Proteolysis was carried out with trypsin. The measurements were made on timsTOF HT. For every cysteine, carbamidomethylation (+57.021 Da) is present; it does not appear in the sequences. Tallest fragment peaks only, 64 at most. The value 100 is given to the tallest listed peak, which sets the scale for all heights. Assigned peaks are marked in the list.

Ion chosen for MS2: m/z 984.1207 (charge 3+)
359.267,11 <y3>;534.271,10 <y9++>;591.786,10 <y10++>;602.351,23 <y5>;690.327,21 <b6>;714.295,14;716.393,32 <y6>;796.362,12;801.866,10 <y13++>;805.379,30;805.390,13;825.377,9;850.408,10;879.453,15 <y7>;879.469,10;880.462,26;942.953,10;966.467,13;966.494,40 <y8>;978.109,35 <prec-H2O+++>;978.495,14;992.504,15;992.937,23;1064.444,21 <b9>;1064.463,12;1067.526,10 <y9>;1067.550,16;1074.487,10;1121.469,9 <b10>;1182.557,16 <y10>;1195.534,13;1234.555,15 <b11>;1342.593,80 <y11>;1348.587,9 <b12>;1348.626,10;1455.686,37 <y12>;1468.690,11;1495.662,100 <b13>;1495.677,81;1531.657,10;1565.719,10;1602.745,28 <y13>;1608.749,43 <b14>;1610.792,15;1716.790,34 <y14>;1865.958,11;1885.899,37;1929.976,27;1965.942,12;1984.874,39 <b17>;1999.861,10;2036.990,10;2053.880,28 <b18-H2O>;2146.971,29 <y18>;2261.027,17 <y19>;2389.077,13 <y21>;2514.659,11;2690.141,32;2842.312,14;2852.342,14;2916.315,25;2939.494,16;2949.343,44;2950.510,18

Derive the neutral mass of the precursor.
First m/z − 1.00728, then × 3: 2949.340 Da.

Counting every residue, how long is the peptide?
Peptide length = 25 residues.

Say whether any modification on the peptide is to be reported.
No, nothing to report.

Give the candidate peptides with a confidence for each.
FVEWGANEMGLNFICDTSYNDQVLK
Estimated probability: 0.99
Other candidates: none

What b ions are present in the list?
b6, b9, b10, b11, b12, b13, b14 and b17.

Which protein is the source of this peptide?
Phage protein (A0A6M4B7D8, Pseudomonas phage), residues 143 to 167.

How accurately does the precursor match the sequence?
The computed m/z is 984.1177; the error is therefore +3.0 ppm.

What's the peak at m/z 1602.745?
That's y13 at m/z 1602.745, in other words the last 13 residues (FICDTSYNDQVLK), charge 1+.